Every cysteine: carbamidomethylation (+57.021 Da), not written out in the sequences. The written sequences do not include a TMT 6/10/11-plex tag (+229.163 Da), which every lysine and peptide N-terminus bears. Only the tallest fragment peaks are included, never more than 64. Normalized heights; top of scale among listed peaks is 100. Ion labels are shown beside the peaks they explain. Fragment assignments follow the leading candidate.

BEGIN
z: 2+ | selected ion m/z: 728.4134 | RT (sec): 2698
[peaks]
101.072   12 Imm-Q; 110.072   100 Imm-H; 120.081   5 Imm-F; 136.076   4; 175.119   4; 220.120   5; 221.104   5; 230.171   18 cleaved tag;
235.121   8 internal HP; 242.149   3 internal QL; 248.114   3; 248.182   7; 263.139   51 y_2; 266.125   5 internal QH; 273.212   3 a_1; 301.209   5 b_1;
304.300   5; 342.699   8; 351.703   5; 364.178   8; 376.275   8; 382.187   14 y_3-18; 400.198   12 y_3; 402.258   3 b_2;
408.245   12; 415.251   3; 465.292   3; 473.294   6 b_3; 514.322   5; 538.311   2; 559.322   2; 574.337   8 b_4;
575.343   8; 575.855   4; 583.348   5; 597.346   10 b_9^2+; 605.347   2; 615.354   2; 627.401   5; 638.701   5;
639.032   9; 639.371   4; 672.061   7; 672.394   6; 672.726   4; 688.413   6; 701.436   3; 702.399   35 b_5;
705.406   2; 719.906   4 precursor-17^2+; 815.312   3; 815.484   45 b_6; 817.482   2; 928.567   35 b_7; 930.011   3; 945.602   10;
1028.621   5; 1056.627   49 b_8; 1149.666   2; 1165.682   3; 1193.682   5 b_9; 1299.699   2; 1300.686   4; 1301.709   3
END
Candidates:
1) ATATQLLQHPF: 99%
Modifications: only the fixed ones; Molecular formula: C64[13C]4H107N16[15N]O18; Theoretical neutral mass: 1454.8085 Da; Share of listed intensity explained: 69%; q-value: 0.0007; Observed mass: 1454.812 Da; Order not shown by the fragments: P10-F11

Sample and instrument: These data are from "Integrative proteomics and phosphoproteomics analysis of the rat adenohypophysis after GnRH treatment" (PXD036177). The sample under study is from Rattus norvegicus. Conditions of this sample: material: adenohypophysis; multiplexed conditions: negative control and GnRH (gonadorelin) treated. The peptides result from digestion with trypsin. MS2 spectra: HCD, acquired on Q Exactive HF.